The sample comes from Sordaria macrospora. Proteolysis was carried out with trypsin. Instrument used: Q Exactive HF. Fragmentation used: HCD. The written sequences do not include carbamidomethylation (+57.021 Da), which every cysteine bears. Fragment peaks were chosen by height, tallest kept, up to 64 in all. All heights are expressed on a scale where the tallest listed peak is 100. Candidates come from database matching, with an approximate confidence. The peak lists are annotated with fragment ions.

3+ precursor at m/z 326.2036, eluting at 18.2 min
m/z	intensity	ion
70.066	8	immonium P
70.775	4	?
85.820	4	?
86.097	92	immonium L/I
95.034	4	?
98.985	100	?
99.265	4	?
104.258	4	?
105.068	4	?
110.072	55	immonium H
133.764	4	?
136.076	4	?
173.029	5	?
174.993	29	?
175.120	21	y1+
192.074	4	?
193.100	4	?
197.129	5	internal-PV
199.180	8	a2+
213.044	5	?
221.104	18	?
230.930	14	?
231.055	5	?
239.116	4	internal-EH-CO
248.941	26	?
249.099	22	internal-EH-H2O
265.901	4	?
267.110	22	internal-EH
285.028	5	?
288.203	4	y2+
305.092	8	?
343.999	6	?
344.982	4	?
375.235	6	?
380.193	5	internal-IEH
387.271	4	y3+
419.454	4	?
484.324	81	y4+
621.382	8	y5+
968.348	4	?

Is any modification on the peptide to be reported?
No.

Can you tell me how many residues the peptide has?
Number of residues: 8.

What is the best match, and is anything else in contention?
- LIEHPVIR - 0.99

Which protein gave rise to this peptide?
Cytochrome b5 heme-binding domain-containing protein (SMACR_08743, A0A8S9A0V0), residues 411 to 418.